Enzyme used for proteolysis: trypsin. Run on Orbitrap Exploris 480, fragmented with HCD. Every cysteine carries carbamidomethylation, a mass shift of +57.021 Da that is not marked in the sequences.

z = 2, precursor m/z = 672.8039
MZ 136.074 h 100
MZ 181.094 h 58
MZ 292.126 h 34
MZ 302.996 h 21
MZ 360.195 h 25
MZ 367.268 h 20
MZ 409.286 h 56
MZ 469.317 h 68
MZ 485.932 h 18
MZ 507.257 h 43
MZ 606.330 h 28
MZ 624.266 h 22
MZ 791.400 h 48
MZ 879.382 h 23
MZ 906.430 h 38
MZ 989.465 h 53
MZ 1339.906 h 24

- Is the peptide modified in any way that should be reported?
  Yes. To report: oxidation on M3.

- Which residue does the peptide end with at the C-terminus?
  Residue: arginine (R).

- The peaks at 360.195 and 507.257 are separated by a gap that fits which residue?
  Spacing 147.062 -> phenylalanine (F), residue mass 147.068.

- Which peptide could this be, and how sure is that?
  YQM(+15.99)DGQVFQGR
Estimated confidence: 0.99

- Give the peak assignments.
  136.074	imm(Y)
292.126	b_2
360.195	y_3
507.257	y_4
606.330	y_5
791.400	y_7
906.430	y_8
989.465	y_9-CH4SO

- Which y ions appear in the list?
  y3, y4, y5, y7 and y8.